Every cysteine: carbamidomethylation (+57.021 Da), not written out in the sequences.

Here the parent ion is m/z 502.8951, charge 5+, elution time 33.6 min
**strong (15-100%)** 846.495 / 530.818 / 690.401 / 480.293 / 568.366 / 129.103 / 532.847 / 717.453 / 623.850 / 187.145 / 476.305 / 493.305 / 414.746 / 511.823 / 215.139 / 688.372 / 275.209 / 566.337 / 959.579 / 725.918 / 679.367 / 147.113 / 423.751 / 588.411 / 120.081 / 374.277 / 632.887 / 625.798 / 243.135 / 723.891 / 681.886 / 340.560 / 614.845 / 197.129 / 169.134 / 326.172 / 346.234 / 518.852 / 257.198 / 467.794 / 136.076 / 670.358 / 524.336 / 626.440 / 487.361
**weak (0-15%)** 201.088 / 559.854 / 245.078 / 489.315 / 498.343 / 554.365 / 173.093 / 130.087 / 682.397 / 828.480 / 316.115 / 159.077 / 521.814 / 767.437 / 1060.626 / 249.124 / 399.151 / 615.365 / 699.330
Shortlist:
1) KKLQKPVEIAEDATLEETLVKK: 99%
Modified residues: none
Precursor error: +1.0 ppm
Explained intensity: 83%
Bond coverage: 17 of 21
Measured neutral mass: 2509.439 Da
What each peak is:
m/z 129.103: b(2)^2
m/z 130.087: y(1)-17
m/z 147.113: y(1)
m/z 169.134: int. PV-28
m/z 173.093: int. AT
m/z 187.145: int. TL-28
m/z 197.129: int. PV
m/z 201.088: int. AE
m/z 215.139: int. TL
m/z 243.135: int. EI
m/z 245.078: int. ED
m/z 257.198: b(2)
m/z 275.209: y(2)
m/z 316.115: int. AED
m/z 326.172: int. PVE
m/z 374.277: y(3)
m/z 414.746: y(7)-18^2
m/z 423.751: y(7)^2
m/z 467.794: b(8)-17^2
m/z 476.305: b(8)^2
m/z 480.293: y(8)^2
m/z 487.361: y(4)
m/z 498.343: b(4)
m/z 521.814: y(9)-18^2
m/z 524.336: b(9)-17^2
m/z 530.818: y(9)^2
m/z 532.847: b(9)^2
m/z 559.854: b(10)-17^2
m/z 566.337: y(10)^2
m/z 568.366: b(10)^2
m/z 588.411: y(5)
m/z 614.845: y(11)-18^2
m/z 623.850: y(11)^2
m/z 626.440: b(5)
m/z 632.887: b(11)^2
m/z 679.367: y(12)-18^2
m/z 681.886: b(12)-17^2
m/z 688.372: y(12)^2
m/z 690.401: b(12)^2
m/z 717.453: y(6)
m/z 723.891: y(13)^2
m/z 725.918: b(13)^2
m/z 767.437: b(14)-18^2
m/z 828.480: y(7)-18
m/z 846.495: y(7)
m/z 959.579: y(8)
m/z 1060.626: y(9)

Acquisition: Sample organism: Homo sapiens. Protein digestion was performed with trypsin. Fragmentation | HCD.